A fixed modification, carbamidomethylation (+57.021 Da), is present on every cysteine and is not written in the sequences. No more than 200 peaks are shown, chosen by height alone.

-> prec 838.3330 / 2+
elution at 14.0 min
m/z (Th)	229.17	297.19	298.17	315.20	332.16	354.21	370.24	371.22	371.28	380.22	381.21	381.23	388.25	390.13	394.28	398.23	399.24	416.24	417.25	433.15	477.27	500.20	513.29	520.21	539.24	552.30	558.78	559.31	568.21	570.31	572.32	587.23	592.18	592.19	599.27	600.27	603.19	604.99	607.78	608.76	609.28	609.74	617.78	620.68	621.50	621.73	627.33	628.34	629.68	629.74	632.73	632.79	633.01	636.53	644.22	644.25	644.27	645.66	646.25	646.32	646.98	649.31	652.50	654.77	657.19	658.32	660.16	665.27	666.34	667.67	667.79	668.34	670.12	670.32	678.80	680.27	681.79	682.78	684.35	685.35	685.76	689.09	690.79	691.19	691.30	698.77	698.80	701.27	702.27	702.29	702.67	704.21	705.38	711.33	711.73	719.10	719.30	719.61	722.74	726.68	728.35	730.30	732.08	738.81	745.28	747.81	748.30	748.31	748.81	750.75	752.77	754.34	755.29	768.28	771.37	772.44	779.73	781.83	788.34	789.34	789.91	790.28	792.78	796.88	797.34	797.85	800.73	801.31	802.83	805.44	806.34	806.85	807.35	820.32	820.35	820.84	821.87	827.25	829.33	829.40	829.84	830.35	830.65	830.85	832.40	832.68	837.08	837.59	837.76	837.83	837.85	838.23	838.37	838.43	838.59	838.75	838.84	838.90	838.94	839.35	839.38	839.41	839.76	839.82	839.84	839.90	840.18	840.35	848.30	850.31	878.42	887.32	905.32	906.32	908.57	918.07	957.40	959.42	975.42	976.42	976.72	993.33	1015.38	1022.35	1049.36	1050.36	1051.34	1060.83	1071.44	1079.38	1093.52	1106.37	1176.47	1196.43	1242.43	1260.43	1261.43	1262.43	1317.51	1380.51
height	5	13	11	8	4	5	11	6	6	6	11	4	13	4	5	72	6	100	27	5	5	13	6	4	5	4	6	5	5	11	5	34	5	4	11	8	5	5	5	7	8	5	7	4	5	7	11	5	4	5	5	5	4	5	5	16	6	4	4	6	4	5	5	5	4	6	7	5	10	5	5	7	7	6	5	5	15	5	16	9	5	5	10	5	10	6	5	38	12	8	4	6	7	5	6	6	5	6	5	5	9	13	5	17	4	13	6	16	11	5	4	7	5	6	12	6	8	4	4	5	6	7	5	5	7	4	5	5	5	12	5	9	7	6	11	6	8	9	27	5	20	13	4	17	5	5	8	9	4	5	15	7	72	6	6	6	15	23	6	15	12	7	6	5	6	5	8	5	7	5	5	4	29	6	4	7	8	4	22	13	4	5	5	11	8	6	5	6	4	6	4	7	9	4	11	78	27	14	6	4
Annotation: 500.20 = y5, 587.23 = y6, 644.25 = y7, 701.27 = y8, 848.30 = y9, 905.32 = y10, 1049.36 = y12, 1106.37 = y13, 1260.43 = y15, 315.20 = b3, 416.24 = b4, 513.29 = b5, 570.31 = b6, 627.33 = b7, 684.35 = b8, 771.37 = b9, 975.42 = b11, 1176.47 = b14, 1380.51 = b16, 887.32 = y10-18, 1242.43 = y15-18, 297.19 = b3-18, 398.23 = b4-18, 552.30 = b6-18, 609.28 = b7-18, 666.34 = b8-18, 754.34 = b9-17, 957.40 = b11-18, 1071.44 = b13-18, 388.25 = a4, 599.27 = a7, 829.33 = parent-18^2, 417.25 = b4 isotope, 628.34 = b7 isotope, 685.35 = b8 isotope, 702.27 = y8 isotope, 772.44 = b9 isotope, 906.32 = y10 isotope, 976.42 = b11 isotope, 1050.36 = y12 isotope, 1261.43 = y15 isotope
Call: LNSTPGGGSGM(ox)GGSGM(ox)GGY, 0.99
PTMs: oxidation on M11 and oxidation on M16; Elemental formula: C65H102N20O28S2; Theoretical neutral mass: 1674.6614 Da; Precursor mass error: -5.9 ppm; Share of listed intensity explained: 39%; Cleavages seen: 13 of 18; Protein match: Heterogeneous nuclear ribonucleoprotein H3 (HNRNPH3, P31942); Protein positions: 267-285; Species: Homo sapiens; Neutral mass: 1674.651 Da; Order not shown by the fragments: L1-S3, G15-M16, G17-Y19

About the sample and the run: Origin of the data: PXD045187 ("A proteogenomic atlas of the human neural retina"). Sample source (organism): Homo sapiens. Sample details: material: neural retina; clinical group: healthy (no visual impairment). The proteins had been digested by chymotrypsin. The data come from timsTOF Pro 2. Fragment tolerance: 0.5 m/z.